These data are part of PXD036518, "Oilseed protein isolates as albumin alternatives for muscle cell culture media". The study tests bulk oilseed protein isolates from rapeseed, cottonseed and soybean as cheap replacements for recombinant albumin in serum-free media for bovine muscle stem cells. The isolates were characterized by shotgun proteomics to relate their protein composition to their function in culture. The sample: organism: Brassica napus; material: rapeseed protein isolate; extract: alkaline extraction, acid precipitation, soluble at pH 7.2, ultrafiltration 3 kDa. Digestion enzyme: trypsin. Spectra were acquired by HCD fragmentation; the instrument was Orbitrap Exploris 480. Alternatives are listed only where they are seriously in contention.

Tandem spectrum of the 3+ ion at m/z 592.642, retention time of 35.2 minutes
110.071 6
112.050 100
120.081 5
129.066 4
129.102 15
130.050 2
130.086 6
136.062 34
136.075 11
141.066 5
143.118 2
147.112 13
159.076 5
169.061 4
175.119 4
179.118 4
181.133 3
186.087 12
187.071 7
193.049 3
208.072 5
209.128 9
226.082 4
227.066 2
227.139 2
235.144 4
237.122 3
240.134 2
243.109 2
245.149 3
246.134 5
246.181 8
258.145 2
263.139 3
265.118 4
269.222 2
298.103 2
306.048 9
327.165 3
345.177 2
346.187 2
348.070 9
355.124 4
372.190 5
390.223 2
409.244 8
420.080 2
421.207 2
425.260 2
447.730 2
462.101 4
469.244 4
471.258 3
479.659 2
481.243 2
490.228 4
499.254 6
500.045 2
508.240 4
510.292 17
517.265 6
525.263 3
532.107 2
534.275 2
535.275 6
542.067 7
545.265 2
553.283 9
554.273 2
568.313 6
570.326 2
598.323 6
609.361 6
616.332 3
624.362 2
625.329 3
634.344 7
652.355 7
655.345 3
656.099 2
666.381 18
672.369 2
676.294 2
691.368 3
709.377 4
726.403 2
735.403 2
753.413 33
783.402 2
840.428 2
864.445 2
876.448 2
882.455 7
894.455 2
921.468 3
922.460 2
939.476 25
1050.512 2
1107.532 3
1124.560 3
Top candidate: K(+162.05)VYVGQGESGVTYVK [0.90]
Elemental formula: C79H126N18O28
Calculated monoisotopic mass: 1774.8989 Da
Bond coverage: 13 of 14
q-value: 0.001
Order not shown by the fragments: K1-V2
Peak identities: 129.102 y1-18, 130.086 y1-17, 136.075 imm(Y), 147.112 y1, 240.134 internal GVT-18, 243.109 internal GQG, 246.181 y2, 258.145 internal GVT, 345.177 internal SGVT, 346.187 b5-18(2+), 390.223 b2, 409.244 y3, 421.207 internal GVTY, 447.730 b7(2+), 510.292 y4, 525.263 y10-18(2+), 534.275 y10(2+), 535.275 b3-18, 553.283 b3, 554.273 y11-17(2+), 609.361 y5, 624.362 a4, 634.344 b4-18, 652.355 b4, 666.381 y6, 691.368 b5-18, 709.377 b5, 735.403 y7-18, 753.413 y7, 864.445 y8-18, 876.448 b7-18, 882.455 y8, 894.455 b7, 921.468 y9-18, 939.476 y9, 1050.512 y10-17, 1107.532 y11-17, 1124.560 y11